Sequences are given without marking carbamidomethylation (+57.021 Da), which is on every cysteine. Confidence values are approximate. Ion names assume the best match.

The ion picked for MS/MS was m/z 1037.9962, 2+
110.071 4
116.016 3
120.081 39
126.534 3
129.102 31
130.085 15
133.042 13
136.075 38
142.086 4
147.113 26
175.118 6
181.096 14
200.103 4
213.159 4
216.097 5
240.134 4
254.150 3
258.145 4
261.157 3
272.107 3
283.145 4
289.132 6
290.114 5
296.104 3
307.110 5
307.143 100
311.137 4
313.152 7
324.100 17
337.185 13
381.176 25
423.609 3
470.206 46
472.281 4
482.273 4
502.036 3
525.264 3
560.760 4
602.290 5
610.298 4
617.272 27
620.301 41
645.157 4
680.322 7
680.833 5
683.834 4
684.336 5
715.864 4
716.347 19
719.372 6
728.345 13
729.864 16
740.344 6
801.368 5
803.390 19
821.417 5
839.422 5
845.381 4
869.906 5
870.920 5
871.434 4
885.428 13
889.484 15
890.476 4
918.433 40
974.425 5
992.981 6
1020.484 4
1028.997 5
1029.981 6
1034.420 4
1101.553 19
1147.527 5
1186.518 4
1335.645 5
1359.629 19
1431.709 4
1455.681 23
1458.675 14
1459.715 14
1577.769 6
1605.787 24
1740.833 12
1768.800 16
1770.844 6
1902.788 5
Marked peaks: 147.113 y1; 307.143 y2; 470.206 y3; 617.272 y4; 716.347 y5; 845.381 y6; 974.425 y7; 1186.518 y9; 1455.681 y11; 728.345 y11^2; 869.906 y14^2; 918.433 y15^2; 240.134 b2; 337.185 b3; 620.301 b6; 889.484 b8; 1101.553 b10; 1359.629 b12; 680.322 b12^2; 729.864 b13^2; 1605.787 b14; 803.390 b14^2; 129.102 y1-H2O; 130.085 y1-NH3; 289.132 y2-H2O; 290.114 y2-NH3; 602.290 b6-H2O; 1028.997 precursor-H2O^2; 283.145 internal FY-CO; 296.104 internal YC-CO; 311.137 internal FY; 324.100 internal YC; 381.176 internal PPAD; 482.273 internal DLRP; 120.081 immonium F; 133.042 immonium C(cam); 136.075 immonium Y
Top hit: [-17.0265]-QKPPADLRPDEEVFYCK
P(correct): 99%
Not ruled out: -
Molecular formula: C93H139N23O29S; Calculated mass: 2073.9830 Da; Mass error: -2.5 ppm; Share of listed intensity explained: 72%; Bonds covered: 11 of 16; Source protein: Bromodomain adjacent to zinc finger domain protein 1A (BAZ1A, Q9NRL2); Position in protein: 12-28

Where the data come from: The biological source of the sample is Homo sapiens. The sample: run type: fraction series; strain: MHCC97H; material: cells; health: hepatocellular carcinoma; method: Q Exactive, data-dependent LC-MS/MS. Method used for fragmentation: HCD.